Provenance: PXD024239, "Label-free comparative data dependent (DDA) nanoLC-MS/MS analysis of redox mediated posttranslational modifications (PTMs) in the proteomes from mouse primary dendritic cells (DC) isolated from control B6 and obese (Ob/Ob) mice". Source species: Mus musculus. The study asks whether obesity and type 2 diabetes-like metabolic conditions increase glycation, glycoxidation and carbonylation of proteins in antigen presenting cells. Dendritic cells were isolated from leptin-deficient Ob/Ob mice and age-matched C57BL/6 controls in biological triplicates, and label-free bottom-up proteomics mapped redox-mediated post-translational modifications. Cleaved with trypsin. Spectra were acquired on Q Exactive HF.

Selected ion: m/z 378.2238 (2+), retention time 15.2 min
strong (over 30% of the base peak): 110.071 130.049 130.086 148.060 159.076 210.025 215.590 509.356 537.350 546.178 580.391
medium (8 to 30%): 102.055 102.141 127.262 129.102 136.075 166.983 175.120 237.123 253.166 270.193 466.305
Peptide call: LRPVAAE, probability 98%
Chemical formula: C33H58N10O10
Calculated monoisotopic mass: 754.4337 Da
Precursor mass error: -0.9 ppm
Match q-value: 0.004
Source protein: Lactotransferrin (Ltf, P08071)
Organism: Mus musculus
Precursor neutral mass: 754.433 Da
Peptide ends: one end was not made by the enzyme
Order not fixed by the main ion series: L1-R2, P3-V4
Ions assigned:
- 148.060: y(1) +E
- 270.193: b(2) +LR
- 466.305: b(4) +PV
- 537.350: b(5) +A
- 130.049: y(1)-H2O
- 253.166: b(2)-NH3
- 509.356: a(5)
- 102.055: E immonium